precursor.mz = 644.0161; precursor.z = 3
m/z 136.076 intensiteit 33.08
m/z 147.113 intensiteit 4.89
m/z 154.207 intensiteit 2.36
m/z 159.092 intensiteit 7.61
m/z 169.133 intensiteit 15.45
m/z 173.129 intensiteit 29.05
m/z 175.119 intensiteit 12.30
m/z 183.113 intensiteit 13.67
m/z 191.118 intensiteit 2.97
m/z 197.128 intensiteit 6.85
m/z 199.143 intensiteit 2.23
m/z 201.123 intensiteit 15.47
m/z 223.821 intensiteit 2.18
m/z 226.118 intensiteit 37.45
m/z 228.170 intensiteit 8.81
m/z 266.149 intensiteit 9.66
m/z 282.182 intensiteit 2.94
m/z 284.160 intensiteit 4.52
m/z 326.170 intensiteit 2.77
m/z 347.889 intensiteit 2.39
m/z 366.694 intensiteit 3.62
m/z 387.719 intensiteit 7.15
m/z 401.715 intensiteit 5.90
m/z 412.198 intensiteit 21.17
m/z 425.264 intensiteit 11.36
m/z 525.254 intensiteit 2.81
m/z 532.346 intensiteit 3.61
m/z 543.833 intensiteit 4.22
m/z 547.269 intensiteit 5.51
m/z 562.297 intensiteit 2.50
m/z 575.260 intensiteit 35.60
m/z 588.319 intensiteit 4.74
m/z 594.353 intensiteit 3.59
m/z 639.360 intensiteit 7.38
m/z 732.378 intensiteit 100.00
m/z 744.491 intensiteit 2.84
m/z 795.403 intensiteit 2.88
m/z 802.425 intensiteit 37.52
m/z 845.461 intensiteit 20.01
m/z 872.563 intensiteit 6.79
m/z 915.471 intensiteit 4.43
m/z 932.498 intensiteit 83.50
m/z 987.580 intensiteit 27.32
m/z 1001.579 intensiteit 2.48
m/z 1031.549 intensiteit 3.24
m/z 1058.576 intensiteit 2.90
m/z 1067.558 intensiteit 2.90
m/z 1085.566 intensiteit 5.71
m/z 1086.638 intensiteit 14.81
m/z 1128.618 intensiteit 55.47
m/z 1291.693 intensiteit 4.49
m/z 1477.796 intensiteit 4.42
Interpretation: KVPQWYPVSISGYHIR, 99%
Mods: none
Molecular formula: C92H136N24O22
Precursor error: +0.2 ppm
Intensity explained: 84%
Bonds covered: 10 of 15
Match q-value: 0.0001
Protein's organism: Nitrososphaera viennensis
What each peak is: 732.378 y6 | 932.498 y8 | 1128.618 y10 | 802.425 b6 | 226.118 int. PQ | 575.260 int. PQWY | 136.076 immonium Y | 173.129 int. SI-CO | 412.198 int. PQW | 845.461 y7 | 201.123 int. SI | 169.133 int. VP-CO | 183.113 int. SI-H2O | 175.119 y1 | 425.264 y3 | 266.149 int. PVS-H2O | 228.170 b2 | 159.092 immonium W | 639.360 b5 | 197.128 int. VP | 401.715 b6++ | 1085.566 b9 | 588.319 y4 | 284.160 int. PVS | 1291.693 y11 | 915.471 y8-NH3 | 366.694 y6++ | 1031.549 y9 | 1067.558 b9-H2O

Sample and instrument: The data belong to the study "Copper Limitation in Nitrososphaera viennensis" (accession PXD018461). The sample derives from Nitrososphaera viennensis EN76. Experimental condition: strain: EN76; material: cells; treatment: copper limitation (TETA chelator); time: 13 days; extract: TRIzol protein extract. enzyme=trypsin. The peptides were measured on Q Exactive Plus. The peak lists were processed by MaxQuant, which moves fragments of known charge to their 1+ m/z.